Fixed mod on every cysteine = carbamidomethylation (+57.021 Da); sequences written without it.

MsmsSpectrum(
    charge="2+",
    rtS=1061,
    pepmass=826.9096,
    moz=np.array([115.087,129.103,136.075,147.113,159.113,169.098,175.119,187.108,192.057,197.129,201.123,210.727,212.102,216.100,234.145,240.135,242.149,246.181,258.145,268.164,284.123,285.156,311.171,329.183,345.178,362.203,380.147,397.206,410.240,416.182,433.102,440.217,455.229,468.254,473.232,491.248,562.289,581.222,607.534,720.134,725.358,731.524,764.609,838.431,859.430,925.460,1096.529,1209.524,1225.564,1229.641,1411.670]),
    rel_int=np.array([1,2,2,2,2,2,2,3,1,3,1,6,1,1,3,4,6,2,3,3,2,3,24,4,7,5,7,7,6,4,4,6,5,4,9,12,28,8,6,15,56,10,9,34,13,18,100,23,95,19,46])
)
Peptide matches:
1. AAVSVEGNSIYAEQSK (near certain, 99%)
Formula: C70H113N19O27 | Error: -0.4 ppm | Matched intensity: 74% | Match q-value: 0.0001
Peak identities: 115.087 -> a2, 129.103 -> y1-H2O, 136.075 -> immonium Y, 147.113 -> y1, 159.113 -> int VS-CO, 169.098 -> int VS-H2O, 187.108 -> int VS, 201.123 -> int SI, 216.100 -> int QS, 234.145 -> y2, 240.135 -> int AVS-H2O, 242.149 -> b3, 258.145 -> int AVS, 311.171 -> b4-H2O, 329.183 -> b4, 345.178 -> y3-NH3, 362.203 -> y3, 410.240 -> b5-H2O, 473.232 -> y4-H2O, 491.248 -> y4, 562.289 -> y5, 725.358 -> y6, 838.431 -> y7, 925.460 -> y8, 1096.529 -> y10, 1225.564 -> y11, 1411.670 -> y13

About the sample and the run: The biological source of the sample is Chlamydomonas reinhardtii. The sample: material: cells, membrane-enriched pellet; treatment: UV-B; time: 16 h; medium: High Salt Medium. The protease used was trypsin. Instrument used: Q Exactive HF.